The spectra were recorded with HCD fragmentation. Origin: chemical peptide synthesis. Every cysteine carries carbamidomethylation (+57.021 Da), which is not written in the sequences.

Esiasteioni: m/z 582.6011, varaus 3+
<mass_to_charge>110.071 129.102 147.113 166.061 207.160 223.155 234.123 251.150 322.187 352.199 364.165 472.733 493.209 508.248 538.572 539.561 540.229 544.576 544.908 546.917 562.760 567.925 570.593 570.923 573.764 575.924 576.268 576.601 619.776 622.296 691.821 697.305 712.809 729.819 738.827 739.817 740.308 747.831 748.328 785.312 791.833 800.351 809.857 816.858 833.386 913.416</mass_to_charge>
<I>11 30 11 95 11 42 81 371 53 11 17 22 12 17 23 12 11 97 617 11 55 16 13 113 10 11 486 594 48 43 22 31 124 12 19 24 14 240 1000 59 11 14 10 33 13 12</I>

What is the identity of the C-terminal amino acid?
That is lysine (K).

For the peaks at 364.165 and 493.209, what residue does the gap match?
The peaks are 129.044 apart, matching glutamate (E) with residue mass 129.043.

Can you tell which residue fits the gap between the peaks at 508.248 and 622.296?
The separation is 114.048, consistent with asparagine (N) at residue mass 114.043.

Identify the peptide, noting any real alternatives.
IHAGENPNKYEECGK
Confidence: very high
Other possibilities: n/a

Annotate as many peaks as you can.
y1 at 147.113, y3 at 364.165, y4 at 493.209, y6 at 785.312, y7 at 913.416, y9++ at 562.760, y10++ at 619.776, y12++ at 712.809, y13++ at 748.328, y14++ at 816.858, y14+++ at 544.908, b2 at 251.150, b3 at 322.187, b5 at 508.248, b6 at 622.296, b8 at 833.386, b12++ at 691.821, b14++ at 800.351, y1-H2O at 129.102, y13-NH3++ at 739.817, b9-NH3++ at 472.733, b14-NH3++ at 791.833, a2 at 223.155, prec-H2O+++ at 576.601, imm. H at 110.071